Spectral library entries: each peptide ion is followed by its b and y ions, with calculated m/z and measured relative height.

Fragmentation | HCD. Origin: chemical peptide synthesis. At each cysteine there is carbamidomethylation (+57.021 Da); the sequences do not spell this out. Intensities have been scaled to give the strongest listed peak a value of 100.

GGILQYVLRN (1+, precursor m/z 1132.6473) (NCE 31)
- moz=228.13, y=7, ann=b3
- moz=341.22, y=11, ann=b4
- moz=402.25, y=3, ann=y3
- moz=469.28, y=10, ann=b5
- moz=501.31, y=5, ann=y4
- moz=632.34, y=19, ann=b6
- moz=731.41, y=19, ann=b7
- moz=844.49, y=6, ann=b8
- moz=1000.59, y=41, ann=b9
- moz=1018.60, y=100, ann=y8

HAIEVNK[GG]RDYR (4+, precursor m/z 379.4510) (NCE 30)
- moz=175.12, y=9, ann=y1
- moz=209.10, y=47, ann=b2
- moz=305.16, y=3, ann=y4²⁺
- moz=322.19, y=34, ann=b3
- moz=338.18, y=100, ann=y2
- moz=426.23, y=10, ann=y5²⁺
- moz=447.56, y=1, ann=b10³⁺
- moz=451.23, y=43, ann=b4
- moz=453.21, y=4, ann=y3
- moz=483.25, y=22, ann=y6²⁺
- moz=532.78, y=9, ann=y7²⁺
- moz=550.30, y=3, ann=b5
- moz=589.31, y=1, ann=b9²⁺

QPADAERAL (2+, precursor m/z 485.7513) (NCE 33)
- moz=132.10, y=7, ann=y1
- moz=203.14, y=5, ann=y2
- moz=226.12, y=1, ann=b2
- moz=297.16, y=2, ann=b3
- moz=359.24, y=24, ann=y3
- moz=384.69, y=3, ann=b7²⁺
- moz=420.20, y=48, ann=b8²⁺
- moz=421.72, y=10, ann=y8²⁺
- moz=488.28, y=39, ann=y4
- moz=559.32, y=89, ann=y5
- moz=674.35, y=58, ann=y6
- moz=745.38, y=100, ann=y7
- moz=842.44, y=7, ann=y8

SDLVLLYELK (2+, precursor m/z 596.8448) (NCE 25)
- moz=147.11, y=5, ann=y1
- moz=203.07, y=10, ann=b2
- moz=260.20, y=7, ann=y2
- moz=316.15, y=57, ann=b3
- moz=389.24, y=7, ann=y3
- moz=415.22, y=28, ann=b4
- moz=495.82, y=5, ann=y8²⁺
- moz=528.30, y=15, ann=b5
- moz=552.30, y=27, ann=y4
- moz=641.39, y=8, ann=b6
- moz=665.39, y=37, ann=y5
- moz=778.47, y=100, ann=y6
- moz=804.45, y=2, ann=b7
- moz=877.54, y=40, ann=y7
- moz=933.49, y=2, ann=b8
- moz=990.62, y=14, ann=y8

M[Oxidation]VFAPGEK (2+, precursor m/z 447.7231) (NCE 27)
- moz=147.11, y=7, ann=y1
- moz=215.62, y=2, ann=y4²⁺
- moz=247.11, y=26, ann=b2
- moz=276.16, y=2, ann=y2
- moz=324.67, y=5, ann=y6²⁺
- moz=333.18, y=4, ann=y3
- moz=394.18, y=13, ann=b3
- moz=430.23, y=75, ann=y4
- moz=465.22, y=3, ann=b4
- moz=501.27, y=29, ann=y5
- moz=648.34, y=100, ann=y6
- moz=747.40, y=10, ann=y7

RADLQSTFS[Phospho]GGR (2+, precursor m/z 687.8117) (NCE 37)
- moz=175.12, y=66, ann=y1
- moz=228.15, y=11, ann=b2
- moz=232.14, y=18, ann=y2
- moz=289.16, y=27, ann=y3
- moz=343.17, y=100, ann=b3
- moz=456.26, y=15, ann=b4
- moz=584.32, y=33, ann=b5
- moz=671.35, y=16, ann=b6
- moz=772.39, y=33, ann=b7
- moz=919.46, y=12, ann=b8